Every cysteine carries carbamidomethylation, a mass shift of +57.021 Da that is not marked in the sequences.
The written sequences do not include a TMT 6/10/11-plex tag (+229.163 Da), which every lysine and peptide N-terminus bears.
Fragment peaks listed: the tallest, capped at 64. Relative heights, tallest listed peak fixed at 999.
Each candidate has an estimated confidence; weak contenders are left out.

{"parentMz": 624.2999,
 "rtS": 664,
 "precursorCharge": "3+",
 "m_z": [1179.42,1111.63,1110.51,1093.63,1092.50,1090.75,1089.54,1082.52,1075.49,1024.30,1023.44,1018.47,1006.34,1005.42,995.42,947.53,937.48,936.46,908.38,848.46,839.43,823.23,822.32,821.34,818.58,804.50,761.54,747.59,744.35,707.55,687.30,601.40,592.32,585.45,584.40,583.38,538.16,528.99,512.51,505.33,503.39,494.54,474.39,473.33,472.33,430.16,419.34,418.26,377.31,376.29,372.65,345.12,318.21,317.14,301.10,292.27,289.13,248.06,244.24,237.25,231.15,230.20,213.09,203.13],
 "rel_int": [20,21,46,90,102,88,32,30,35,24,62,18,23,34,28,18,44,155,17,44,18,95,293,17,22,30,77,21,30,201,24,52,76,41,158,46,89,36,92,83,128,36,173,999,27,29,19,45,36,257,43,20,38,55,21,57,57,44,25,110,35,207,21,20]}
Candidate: STSSDDNSSCQPK
Match probability: 0.99
Monoisotopic mass: 1869.8780 Da
Precursor error: -0.1 ppm
Intensity explained: 73%
Backbone bonds with an ion: 12 of 12
Organism: Mus musculus
Measured neutral mass: 1869.878 Da
Residues the ladder does not order: none
What each peak is: [(237.25, "y2 2+"), (289.13, "a1"), (317.14, "b1"), (376.29, "y1"), (377.31, "y1 iso1"), (418.26, "b2"), (473.33, "y2"), (474.39, "y2 iso1"), (503.39, "b8-H2O 2+"), (505.33, "b3"), (512.51, "b8 2+"), (584.40, "y3-NH3"), (585.45, "y3-NH3 iso1"), (592.32, "b4"), (601.40, "y3"), (707.55, "b5"), (744.35, "y4-NH3"), (761.54, "y4"), (822.32, "b6"), (823.23, "b6 iso1"), (848.46, "y5"), (936.46, "b7"), (937.48, "b7 iso1"), (1005.42, "b8-H2O"), (1006.34, "b8-H2O iso1"), (1023.44, "b8"), (1024.30, "b8 iso1"), (1092.50, "b9-H2O"), (1110.51, "b9"), (1111.63, "b9 iso1")]

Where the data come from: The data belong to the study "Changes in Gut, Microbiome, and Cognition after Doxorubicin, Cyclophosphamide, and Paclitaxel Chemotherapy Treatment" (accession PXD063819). The sample was prepared from Mus musculus. Digestion was done with trypsin. Acquired on Orbitrap Eclipse. The fragment scans are low resolution (about ±0.5 m/z).